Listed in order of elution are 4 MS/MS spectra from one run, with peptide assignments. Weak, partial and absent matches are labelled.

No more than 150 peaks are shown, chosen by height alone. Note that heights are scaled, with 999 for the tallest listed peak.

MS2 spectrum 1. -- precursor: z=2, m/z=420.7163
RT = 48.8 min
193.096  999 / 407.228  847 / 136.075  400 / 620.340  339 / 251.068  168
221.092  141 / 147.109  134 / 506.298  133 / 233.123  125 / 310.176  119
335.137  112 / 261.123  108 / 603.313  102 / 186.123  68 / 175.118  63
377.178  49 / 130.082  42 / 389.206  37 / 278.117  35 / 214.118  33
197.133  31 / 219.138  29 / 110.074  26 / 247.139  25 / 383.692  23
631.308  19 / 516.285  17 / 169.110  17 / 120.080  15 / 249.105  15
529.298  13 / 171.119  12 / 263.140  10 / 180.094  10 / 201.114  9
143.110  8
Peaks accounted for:
136.075,imm(Y)
186.123,internal-NV-CO
193.096,a2
214.118,internal-NV
221.092,b2
261.123,internal-PY
310.176,y2
335.137,b3
383.692,y6-NH3++
407.228,y3
506.298,y4
603.313,y5-NH3
620.340,y5
Putative peptide: GYNVPYK
ID confidence: medium
Measured neutral mass: 839.418 Da

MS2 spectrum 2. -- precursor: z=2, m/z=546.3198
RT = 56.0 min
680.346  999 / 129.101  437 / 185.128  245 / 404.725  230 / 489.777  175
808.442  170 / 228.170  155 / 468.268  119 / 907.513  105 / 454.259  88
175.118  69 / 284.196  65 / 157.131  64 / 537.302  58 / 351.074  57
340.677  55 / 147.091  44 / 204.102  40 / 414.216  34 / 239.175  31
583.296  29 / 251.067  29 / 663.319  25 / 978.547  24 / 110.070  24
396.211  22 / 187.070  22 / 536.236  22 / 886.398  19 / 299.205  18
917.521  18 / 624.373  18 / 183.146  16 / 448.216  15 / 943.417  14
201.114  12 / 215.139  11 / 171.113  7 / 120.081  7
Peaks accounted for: no ion series assigned
Putative peptide: none found
Measured neutral mass: 1090.625 Da

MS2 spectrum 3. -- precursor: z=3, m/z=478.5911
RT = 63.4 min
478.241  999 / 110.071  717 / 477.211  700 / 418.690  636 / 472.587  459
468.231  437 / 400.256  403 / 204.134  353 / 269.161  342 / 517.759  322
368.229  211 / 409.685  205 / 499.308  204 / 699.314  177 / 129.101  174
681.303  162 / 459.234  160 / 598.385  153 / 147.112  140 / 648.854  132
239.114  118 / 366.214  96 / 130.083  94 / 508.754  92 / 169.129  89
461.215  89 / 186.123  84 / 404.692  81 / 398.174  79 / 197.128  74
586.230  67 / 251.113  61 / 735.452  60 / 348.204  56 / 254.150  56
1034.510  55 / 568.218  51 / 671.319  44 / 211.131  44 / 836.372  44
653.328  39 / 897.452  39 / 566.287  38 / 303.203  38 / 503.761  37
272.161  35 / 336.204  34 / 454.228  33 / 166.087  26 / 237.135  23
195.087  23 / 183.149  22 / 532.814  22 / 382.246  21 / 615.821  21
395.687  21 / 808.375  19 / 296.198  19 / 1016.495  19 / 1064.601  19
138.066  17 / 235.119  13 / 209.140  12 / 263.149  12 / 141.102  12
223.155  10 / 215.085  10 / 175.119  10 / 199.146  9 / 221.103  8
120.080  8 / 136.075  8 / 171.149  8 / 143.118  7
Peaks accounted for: no ion series assigned
Putative peptide: unidentified
Measured neutral mass: 1432.751 Da

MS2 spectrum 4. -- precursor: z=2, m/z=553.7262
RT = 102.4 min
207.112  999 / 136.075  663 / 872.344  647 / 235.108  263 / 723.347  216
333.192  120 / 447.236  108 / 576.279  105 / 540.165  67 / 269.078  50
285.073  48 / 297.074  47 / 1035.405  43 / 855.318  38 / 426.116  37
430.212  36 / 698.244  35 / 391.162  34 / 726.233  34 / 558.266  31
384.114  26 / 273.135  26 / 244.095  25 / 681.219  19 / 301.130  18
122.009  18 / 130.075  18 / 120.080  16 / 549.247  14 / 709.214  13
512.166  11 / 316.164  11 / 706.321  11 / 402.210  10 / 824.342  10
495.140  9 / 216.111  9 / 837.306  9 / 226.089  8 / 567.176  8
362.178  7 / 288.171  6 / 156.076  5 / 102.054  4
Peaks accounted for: no ion series assigned
Putative peptide: none found
Measured neutral mass: 1105.438 Da

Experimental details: Sample organism: Heligmosomoides polygyrus bakeri. L4 larvae collected 6 days post infection, cultured in vitro by sex; excretory-secretory proteins trypsin digested; LC-MS/MS on LTQ Orbitrap Elite (HCD); Mascot search against NCBInr Nematoda. Protein digestion was performed with trypsin. Instrument: LTQ Orbitrap Elite.